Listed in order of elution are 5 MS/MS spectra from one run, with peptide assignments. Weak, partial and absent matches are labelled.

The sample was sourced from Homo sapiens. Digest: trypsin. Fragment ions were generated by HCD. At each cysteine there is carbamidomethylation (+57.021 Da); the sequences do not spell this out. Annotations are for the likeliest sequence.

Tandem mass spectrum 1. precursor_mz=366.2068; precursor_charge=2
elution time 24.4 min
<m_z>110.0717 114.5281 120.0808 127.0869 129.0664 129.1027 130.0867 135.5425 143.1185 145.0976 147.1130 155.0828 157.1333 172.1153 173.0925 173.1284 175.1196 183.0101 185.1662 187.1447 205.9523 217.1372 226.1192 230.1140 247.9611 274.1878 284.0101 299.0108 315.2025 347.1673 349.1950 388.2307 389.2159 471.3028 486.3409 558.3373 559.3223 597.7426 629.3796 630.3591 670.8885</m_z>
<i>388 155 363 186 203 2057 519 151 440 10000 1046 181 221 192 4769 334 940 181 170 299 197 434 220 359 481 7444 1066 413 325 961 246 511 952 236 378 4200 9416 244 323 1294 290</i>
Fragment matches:
129.0664	AG internal
145.0976	a2
155.0828	b2-H2O
173.0925	b2
175.1196	y1
230.1140	b3
274.1878	y2
389.2159	y3
559.3223	y5
630.3591	y6
Call: TAGIN[Deamidated]VR
P(correct): 0.99
Calculated monoisotopic mass: 730.3974 Da | Cleavages seen: 6 of 6 | Protein's organism: Homo sapiens

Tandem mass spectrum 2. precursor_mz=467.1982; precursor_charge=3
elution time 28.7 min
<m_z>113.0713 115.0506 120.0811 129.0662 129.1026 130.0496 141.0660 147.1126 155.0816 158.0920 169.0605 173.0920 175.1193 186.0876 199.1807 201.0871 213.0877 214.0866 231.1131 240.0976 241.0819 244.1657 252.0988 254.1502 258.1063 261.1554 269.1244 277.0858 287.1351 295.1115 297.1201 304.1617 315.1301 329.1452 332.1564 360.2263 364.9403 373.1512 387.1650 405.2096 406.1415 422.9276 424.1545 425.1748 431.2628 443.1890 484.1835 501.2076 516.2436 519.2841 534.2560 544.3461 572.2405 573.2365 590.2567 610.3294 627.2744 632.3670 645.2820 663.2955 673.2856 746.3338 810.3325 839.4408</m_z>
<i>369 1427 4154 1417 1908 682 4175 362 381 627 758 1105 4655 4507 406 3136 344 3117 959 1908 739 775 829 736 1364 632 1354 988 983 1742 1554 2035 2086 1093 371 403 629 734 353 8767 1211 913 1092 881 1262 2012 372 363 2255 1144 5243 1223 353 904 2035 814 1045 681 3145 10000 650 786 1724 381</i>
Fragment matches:
115.0506	b2
120.0811	immonium F
129.0662	GA internal
158.0920	a3
173.0920	AE-CO internal
175.1193	y1
186.0876	b3
201.0871	AE internal
240.0976	EQ-H2O internal
258.1063	EQ internal
277.0858	M[Oxidation]E internal
287.1351	y2-NH3
295.1115	FM[Oxidation] internal
297.1201	b4-H2O
304.1617	y2
315.1301	b4
329.1452	AEQ internal
405.2096	y3
406.1415	FM[Oxidation]E-H2O internal
424.1545	FM[Oxidation]E internal
425.1748	b5-H2O
443.1890	b5
516.2436	y4-H2O
534.2560	y4
573.2365	b6-NH3
590.2567	b6
645.2820	y5-H2O
663.2955	y5
746.3338	y6-CH4SO
810.3325	y6
Call: GGAEQFM[Oxidation]EETER
P(correct): 0.99
Calculated monoisotopic mass: 1398.5722 Da | Cleavages seen: 10 of 11 | Protein's organism: Homo sapiens

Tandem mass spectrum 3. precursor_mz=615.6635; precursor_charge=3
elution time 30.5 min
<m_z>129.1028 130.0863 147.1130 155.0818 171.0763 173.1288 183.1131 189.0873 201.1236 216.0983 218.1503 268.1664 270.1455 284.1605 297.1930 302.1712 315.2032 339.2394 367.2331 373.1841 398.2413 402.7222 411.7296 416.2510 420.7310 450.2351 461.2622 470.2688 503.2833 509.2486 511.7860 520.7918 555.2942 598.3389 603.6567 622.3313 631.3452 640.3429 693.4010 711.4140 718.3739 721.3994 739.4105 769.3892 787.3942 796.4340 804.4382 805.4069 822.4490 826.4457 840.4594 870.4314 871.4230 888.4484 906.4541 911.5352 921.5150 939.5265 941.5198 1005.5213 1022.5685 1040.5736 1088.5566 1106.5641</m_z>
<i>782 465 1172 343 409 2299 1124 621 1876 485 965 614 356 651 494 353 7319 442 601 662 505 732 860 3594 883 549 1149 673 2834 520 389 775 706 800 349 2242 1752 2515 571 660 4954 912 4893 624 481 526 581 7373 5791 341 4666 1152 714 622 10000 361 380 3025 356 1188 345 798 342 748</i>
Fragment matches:
129.1028	y1-H2O
130.0863	y1-NH3
147.1130	y1
155.0818	PG internal
189.0873	a2
201.1236	y2-NH3
216.0983	SQ internal
218.1503	y2
268.1664	PGL internal
270.1455	TPA internal
284.1605	TVT-H2O internal
297.1930	y3-H2O
302.1712	TVT internal
315.2032	y3
367.2331	PGLV internal
373.1841	b3
398.2413	y4-H2O
411.7296	b8-H2O++
416.2510	y4
420.7310	b8++
461.2622	b9-H2O++
470.2688	b9++
503.2833	y5
509.2486	b5-H2O
511.7860	b10-H2O++
520.7918	b10++
622.3313	b6-H2O
631.3452	y6
640.3429	b6
711.4140	a7
718.3739	y7
721.3994	b7-H2O
739.4105	b7
787.3942	y8-H2O
805.4069	y8
822.4490	b8-H2O
840.4594	b8
888.4484	y9-H2O
906.4541	y9
911.5352	a9
921.5150	b9-H2O
939.5265	b9
1005.5213	y10
1022.5685	b10-H2O
1040.5736	b10
1088.5566	y11-H2O
1106.5641	y11
Call: ESRPGLVTVTSSQSTPAK
P(correct): 0.99
Calculated monoisotopic mass: 1843.9640 Da | Cleavages seen: 13 of 17 | Protein's organism: Homo sapiens

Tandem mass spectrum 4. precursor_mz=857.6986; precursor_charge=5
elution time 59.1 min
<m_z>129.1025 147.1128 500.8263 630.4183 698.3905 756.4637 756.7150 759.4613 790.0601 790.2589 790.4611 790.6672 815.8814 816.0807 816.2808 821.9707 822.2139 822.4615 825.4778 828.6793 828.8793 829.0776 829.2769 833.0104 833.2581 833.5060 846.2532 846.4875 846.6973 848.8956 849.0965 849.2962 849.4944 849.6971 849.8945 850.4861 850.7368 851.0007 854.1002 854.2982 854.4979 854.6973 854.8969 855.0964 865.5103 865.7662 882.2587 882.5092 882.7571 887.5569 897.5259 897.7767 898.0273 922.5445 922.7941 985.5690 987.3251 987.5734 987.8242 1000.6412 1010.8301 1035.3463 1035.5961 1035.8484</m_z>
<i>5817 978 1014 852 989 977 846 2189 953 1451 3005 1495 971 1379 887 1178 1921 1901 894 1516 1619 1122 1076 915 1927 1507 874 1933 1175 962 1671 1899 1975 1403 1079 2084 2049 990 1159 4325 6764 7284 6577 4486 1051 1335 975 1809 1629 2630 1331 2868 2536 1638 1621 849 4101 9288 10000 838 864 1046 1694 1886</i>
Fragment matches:
129.1025	y1-H2O
147.1128	y1
500.8263	y9++
630.4183	y6
698.3905	b6
759.4613	y7
790.0601	y35^5
790.2589	y35^5 isotope
790.4611	y35^5 2nd isotope
790.6672	y35^5 3rd isotope
854.1002	parent-H2O^5
854.2982	parent-NH3^5
854.4979	parent-NH3^5 isotope
854.6973	parent-NH3^5 2nd isotope
854.8969	parent-NH3^5 3rd isotope
887.5569	y8
1000.6412	y9
Call: [Gln->pyro-Glu]-QVKPYVEEGLHPQIIIRAFRTATQLAVNKIKEIAVTVK
P(correct): 0.60
Alternative assignments: another sequence or form, 0.40

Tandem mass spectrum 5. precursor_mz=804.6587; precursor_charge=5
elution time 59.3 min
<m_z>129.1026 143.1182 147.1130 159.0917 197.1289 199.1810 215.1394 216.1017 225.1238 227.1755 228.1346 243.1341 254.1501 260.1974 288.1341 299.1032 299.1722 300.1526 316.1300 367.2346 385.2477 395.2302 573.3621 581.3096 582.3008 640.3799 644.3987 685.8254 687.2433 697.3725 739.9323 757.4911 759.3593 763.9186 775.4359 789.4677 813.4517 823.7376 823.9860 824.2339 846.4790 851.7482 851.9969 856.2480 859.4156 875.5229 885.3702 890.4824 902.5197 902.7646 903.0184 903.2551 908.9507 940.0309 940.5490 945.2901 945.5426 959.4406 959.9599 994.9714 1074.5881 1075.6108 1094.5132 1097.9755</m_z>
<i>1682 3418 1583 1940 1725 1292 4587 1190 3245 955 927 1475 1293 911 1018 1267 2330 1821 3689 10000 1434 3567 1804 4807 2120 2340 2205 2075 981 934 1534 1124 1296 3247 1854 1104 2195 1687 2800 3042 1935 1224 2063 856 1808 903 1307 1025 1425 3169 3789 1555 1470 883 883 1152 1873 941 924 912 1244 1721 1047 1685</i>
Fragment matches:
129.1026	y1-H2O
147.1130	y1
159.0917	immonium W
215.1394	a2
225.1238	b2-H2O
243.1341	b2
300.1526	b3
395.2302	b4-H2O
581.3096	b5-H2O
640.3799	y6
739.9323	y13++
789.4677	y14++
875.5229	y16++
940.0309	y17++
1075.6108	y20++
1097.9755	y30+++
Call: ELGIWEPLAVKLQTYKTAVETAVLLLRIDDIVSGHK
P(correct): 0.90
Calculated monoisotopic mass: 4018.2507 Da | Cleavages seen: 10 of 35 | Protein's organism: Homo sapiens